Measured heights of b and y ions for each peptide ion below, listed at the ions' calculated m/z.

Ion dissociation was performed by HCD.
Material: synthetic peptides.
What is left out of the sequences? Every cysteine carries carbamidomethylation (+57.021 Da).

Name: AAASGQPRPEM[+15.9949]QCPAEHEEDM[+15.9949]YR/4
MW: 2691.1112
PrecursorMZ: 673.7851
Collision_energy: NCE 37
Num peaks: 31
143.081 999 b2
175.119 120 y1
214.119 180 b3
301.151 40 b4
338.182 50 y2
485.218 150 y3
486.231 60 b6
498.198 270 y7²⁺
562.719 40 y8²⁺
598.238 30 y9²⁺
600.245 70 y4
646.764 190 y10²⁺
703.952 10 y16³⁺
726.780 20 y11²⁺
729.287 150 y5
736.303 120 y17³⁺
736.641 160 b20³⁺
778.989 30 y18³⁺
797.997 30 y19³⁺
827.007 50 y20³⁺
850.686 50 y21³⁺
858.330 220 y6
965.480 10 b10
977.374 30 y15²⁺
995.389 210 y7
1104.458 30 b20²⁺
1124.431 110 y8
1196.491 40 y19²⁺
1275.526 20 y21²⁺
1292.521 130 y10
1452.552 20 y11

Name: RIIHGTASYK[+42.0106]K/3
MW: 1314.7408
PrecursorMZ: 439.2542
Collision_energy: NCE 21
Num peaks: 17
147.113 210 y1
260.671 999 b4²⁺
289.182 599 b5²⁺
317.218 170 y2
339.706 819 b6²⁺
375.224 340 b7²⁺
383.277 500 b3
398.714 190 y7²⁺
418.741 80 b8²⁺
467.243 170 y8²⁺
480.282 90 y3
520.335 400 b4
567.314 490 y4
585.325 350 b10²⁺
638.351 639 y5
739.398 300 y6
796.420 769 y7

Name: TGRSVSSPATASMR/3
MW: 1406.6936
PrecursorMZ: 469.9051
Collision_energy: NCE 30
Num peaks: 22
158.092 20 b3²⁺
175.119 120 y1
283.142 20 y5²⁺
306.159 60 y2
315.178 50 b3
338.175 20 b7²⁺
367.187 370 y7²⁺
386.701 70 b8²⁺
393.191 320 y3
402.210 50 b4
422.220 10 b9²⁺
464.229 450 y4
472.743 20 b10²⁺
501.278 120 b5
547.269 60 y11²⁺
565.276 999 y5
588.310 200 b6
636.313 549 y6
675.342 919 b7
733.366 310 y7
820.398 20 y8
843.432 180 b9

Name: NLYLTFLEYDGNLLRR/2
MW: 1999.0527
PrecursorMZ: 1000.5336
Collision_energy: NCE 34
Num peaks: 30
175.119 380 y1
228.134 509 b2
331.220 30 y2
391.198 779 b3
444.304 20 y3
503.775 80 y8²⁺
504.282 100 b4
557.388 20 y4
568.296 20 y9²⁺
605.329 80 b5
624.838 30 y10²⁺
671.431 20 y5
698.373 90 y11²⁺
728.453 999 y6
748.896 60 y12²⁺
752.398 60 b6
805.438 90 y13²⁺
843.480 40 y7
865.482 40 b7
886.970 160 y14²⁺
943.512 60 y15²⁺
994.524 30 b8
1006.543 100 y8
1135.585 60 y9
1248.670 80 y10
1272.615 30 b10
1395.738 50 y11
1496.786 90 y12
1609.870 40 y13
1825.948 60 b15

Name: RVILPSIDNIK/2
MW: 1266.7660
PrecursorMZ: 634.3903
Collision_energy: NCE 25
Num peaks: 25
147.113 709 y1
256.177 30 b2
260.197 290 y2
290.202 20 b5²⁺
333.719 20 b6²⁺
369.261 130 b3
374.240 559 y3
390.261 40 b7²⁺
447.774 150 b8²⁺
482.345 679 b4
489.267 150 y4
504.795 250 b9²⁺
561.338 400 b10²⁺
579.398 40 b5
602.351 40 y5
666.430 220 b6
689.383 30 y6
779.514 280 b7
786.436 280 y7
894.541 849 b8
899.520 90 y8
1008.584 999 b9
1012.604 40 y9
1111.672 110 y10
1121.668 639 b10

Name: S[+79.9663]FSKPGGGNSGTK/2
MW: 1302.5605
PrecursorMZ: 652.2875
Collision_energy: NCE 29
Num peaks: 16
147.113 30 y1
248.160 10 y2
305.182 20 y3
315.074 40 b2
387.691 30 y9²⁺
392.214 10 y4
402.106 40 b3
451.738 140 y10²⁺
495.254 80 y11²⁺
568.788 60 y12²⁺
620.300 30 y7
677.321 40 y8
774.374 999 y9
902.469 80 y10
989.501 30 y11
1157.462 10 b12